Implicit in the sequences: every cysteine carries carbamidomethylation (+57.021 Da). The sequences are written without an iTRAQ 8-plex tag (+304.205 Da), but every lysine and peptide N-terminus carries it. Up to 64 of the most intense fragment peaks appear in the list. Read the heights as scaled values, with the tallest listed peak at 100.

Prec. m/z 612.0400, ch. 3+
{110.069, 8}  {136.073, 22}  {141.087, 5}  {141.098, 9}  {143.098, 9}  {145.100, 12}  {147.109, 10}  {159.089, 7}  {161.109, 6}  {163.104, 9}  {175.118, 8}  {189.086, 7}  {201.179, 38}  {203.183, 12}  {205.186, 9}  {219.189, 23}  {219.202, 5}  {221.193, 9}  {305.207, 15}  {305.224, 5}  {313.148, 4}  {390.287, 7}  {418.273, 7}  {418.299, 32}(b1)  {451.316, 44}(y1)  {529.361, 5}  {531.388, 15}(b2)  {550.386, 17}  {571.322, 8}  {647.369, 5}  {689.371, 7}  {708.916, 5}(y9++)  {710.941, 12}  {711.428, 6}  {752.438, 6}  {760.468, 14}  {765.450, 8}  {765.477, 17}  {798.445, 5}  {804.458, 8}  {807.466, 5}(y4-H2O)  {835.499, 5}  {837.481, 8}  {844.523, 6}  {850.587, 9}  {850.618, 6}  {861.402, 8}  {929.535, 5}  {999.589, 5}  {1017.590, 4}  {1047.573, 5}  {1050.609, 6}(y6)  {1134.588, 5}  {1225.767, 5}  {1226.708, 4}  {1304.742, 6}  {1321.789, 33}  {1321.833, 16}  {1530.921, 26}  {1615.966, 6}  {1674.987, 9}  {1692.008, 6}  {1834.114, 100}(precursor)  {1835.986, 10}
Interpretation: LIPRPQSWTK
P(correct): 0.90
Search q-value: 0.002

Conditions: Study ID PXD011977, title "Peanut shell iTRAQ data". Sample organism: Arachis hypogaea. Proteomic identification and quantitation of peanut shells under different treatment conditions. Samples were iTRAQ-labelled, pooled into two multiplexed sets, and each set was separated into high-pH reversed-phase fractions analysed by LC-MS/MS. Sample details: run type: fraction series; material: shell; extract: high-pH reversed-phase peptide fraction; itraq channels: mixed treatment conditions. Protease: trypsin. Acquisition was done on TripleTOF 5600.